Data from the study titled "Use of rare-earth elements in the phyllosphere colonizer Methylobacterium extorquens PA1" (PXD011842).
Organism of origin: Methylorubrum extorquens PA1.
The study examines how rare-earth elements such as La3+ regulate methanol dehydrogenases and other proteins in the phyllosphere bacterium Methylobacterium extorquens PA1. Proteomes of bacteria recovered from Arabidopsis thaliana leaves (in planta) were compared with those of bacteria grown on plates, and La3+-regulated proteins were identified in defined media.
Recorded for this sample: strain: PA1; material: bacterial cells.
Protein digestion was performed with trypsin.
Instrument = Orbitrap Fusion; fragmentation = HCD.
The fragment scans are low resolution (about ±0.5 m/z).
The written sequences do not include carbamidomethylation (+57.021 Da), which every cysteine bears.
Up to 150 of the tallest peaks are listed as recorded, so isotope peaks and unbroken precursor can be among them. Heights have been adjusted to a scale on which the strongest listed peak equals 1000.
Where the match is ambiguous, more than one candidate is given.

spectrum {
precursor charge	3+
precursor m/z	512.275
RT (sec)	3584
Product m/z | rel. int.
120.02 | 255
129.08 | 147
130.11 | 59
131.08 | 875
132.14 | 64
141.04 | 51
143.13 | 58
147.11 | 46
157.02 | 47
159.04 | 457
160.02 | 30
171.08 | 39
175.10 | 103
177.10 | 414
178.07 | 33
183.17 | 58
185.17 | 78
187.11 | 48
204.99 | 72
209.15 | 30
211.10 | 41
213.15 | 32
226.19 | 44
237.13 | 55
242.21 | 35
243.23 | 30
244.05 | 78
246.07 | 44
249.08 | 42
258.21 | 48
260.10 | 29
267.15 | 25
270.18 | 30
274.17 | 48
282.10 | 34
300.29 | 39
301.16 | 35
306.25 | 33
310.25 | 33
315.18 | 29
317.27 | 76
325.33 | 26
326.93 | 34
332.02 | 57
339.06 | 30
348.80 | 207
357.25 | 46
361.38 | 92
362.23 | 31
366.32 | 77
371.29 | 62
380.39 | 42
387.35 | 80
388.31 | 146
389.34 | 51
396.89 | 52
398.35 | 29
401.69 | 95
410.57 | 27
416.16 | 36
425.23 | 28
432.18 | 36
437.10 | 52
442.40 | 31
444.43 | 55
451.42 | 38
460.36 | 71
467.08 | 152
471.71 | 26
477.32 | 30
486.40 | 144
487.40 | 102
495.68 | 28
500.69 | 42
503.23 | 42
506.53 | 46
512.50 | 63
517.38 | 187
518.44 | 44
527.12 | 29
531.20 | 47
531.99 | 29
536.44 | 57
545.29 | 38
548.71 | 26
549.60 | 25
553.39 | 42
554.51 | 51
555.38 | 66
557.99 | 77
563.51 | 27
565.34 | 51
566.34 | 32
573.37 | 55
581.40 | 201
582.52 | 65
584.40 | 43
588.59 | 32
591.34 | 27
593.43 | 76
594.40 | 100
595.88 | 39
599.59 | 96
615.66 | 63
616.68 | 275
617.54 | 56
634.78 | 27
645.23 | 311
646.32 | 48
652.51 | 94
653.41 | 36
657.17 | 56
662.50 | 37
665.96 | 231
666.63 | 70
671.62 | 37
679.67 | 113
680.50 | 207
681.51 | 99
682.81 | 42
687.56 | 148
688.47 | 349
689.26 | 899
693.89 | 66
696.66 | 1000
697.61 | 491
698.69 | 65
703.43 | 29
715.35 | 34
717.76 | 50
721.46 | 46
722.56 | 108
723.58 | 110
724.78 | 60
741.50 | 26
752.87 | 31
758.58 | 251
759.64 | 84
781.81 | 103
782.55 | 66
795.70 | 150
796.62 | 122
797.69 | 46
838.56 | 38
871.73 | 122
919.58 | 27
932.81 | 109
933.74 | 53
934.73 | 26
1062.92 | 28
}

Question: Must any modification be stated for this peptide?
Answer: None.

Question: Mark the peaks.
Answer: 131.08 is y2++, 317.27 is y3+, 388.31 is y4+, 517.38 is y5+, 616.68 is y6+, 687.56 is y7+, 758.58 is y8+, 871.73 is y9+, 665.96 is y13++, 306.25 is b3+, 919.58 is b9+, 177.10 is a2+, 120.02 is immonium F, 518.44 is y5+ 13C, 617.54 is y6+ 13C, 759.64 is y8+ 13C

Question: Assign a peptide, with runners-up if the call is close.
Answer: GFTDDKIAAVEAGLK - high

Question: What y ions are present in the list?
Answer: y2, y3, y4, y5, y6, y7, y8, y9 and y13.

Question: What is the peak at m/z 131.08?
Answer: The ion at m/z 131.08 is y2++, corresponding to the last 2 residues (LK), charge 2+.